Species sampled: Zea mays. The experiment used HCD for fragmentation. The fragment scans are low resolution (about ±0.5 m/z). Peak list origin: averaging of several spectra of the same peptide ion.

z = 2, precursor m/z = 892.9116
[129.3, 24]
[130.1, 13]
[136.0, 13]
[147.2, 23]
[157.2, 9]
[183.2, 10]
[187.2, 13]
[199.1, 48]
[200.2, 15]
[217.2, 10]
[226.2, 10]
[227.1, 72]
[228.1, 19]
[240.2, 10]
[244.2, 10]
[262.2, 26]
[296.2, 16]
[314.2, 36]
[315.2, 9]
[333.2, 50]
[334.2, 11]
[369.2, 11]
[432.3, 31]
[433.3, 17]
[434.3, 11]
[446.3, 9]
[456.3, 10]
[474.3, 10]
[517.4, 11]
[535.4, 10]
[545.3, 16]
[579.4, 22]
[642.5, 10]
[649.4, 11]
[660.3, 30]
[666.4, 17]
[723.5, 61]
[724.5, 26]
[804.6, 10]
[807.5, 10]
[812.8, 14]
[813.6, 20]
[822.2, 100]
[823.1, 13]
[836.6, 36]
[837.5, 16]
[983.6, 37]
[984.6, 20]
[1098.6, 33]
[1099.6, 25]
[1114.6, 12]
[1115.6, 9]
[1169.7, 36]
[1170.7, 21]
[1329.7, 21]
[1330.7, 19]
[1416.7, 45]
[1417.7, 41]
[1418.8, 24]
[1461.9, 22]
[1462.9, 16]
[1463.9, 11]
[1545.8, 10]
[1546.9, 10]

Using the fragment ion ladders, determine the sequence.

The neutral mass of the precursor (m/z 892.9116, 2+) is 1783.809 Da.

y series read C-terminus first; origin at water plus a proton (19.018):
y1 147.2: +128.2 = K/Q
y2 262.2: +115.0 = D
y3 333.2: +71.0 = A
y4 432.3: +99.1 = V
y5 579.4: +147.1 = F
y6 666.4: +87.0 = S
y7 723.5: +57.1 = G
y8 836.6: +113.1 = L/I
y9 983.6: +147.0 = F
y10 1098.6: +115.0 = D
y11 1169.7: +71.1 = A
y 1329.7: +160.0 = perhaps C + G (order unknown)
y 1416.7: +87.0 = S
y 1545.8: +129.1 = E
Step from the last y ion to MH+: 239.0 = a stretch of undetermined residues

b-ion ladder, read starting at the N-terminus, from a single proton (1.007):
b 240.2: +239.2 = a stretch of undetermined residues
b 369.2: +129.0 = E
b 456.3: +87.1 = S

From these steps alone: <239.2>ES<160.0>ADFLGSFVAD(K/Q). I and L are not distinguished.

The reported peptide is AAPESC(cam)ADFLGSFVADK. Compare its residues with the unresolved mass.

- AAP: calculated 239.127, observed 239.2
- C(cam): calculated 160.031, observed 160.0
Calculated mass 1783.809 Da; observed 1783.809 Da.

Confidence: 99%
Marked peaks: 147.2 [y1], 240.2 [b3], 244.2 [y2-H2O], 262.2 [y2], 333.2 [y3], 369.2 [b4], 432.3 [y4], 456.3 [b5], 579.4 [y5], 649.4 [y6-NH3], 666.4 [y6], 723.5 [y7], 724.5 [y7 13C], 822.2 [y15++], 836.6 [y8], 837.5 [y8 13C], 983.6 [y9], 984.6 [y9 13C], 1098.6 [y10], 1099.6 [y10 13C], 1169.7 [y11], 1170.7 [y11 13C], 1329.7 [y12], 1330.7 [y12 13C], 1416.7 [y13], 1417.7 [y13 13C], 1545.8 [y14], 1546.9 [y14 13C]